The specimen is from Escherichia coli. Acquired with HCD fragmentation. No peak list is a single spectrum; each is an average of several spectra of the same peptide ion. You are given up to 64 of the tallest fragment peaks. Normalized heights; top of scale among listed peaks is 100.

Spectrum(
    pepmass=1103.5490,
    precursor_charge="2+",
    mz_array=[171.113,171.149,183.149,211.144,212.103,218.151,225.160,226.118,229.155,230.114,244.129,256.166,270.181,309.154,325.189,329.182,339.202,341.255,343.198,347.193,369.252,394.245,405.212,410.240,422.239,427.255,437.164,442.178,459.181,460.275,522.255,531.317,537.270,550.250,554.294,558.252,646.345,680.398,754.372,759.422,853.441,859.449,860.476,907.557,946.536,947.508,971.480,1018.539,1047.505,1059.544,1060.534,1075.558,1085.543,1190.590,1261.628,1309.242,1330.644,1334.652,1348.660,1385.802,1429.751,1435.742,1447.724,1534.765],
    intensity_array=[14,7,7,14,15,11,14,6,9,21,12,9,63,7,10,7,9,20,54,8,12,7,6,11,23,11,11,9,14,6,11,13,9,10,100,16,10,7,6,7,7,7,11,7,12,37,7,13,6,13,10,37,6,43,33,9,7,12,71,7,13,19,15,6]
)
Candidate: N[+0.9840]MN[+0.9840]KIGVVSADGASTLDALEAK - 0.99
PTMs: deamidation on N1 and deamidation on N3 | Source protein: Uncharacterized protein YbiJ (ybiJ, P0AAX3)
Annotated peaks:
  218.15 y2
  256.17 int. GVV
  270.18 int. IGV
  329.18 y3-H2O
  343.20 int. GVVS
  347.19 y3
  369.25 int. IGVV
  460.28 y4
  531.32 y5
  646.35 y6
  759.42 y7
  860.48 y8
  947.51 y9
  1018.54 y10
  1075.56 y11
  1190.59 y12
  1261.63 y13
  1330.64 y14-H2O
  1348.66 y14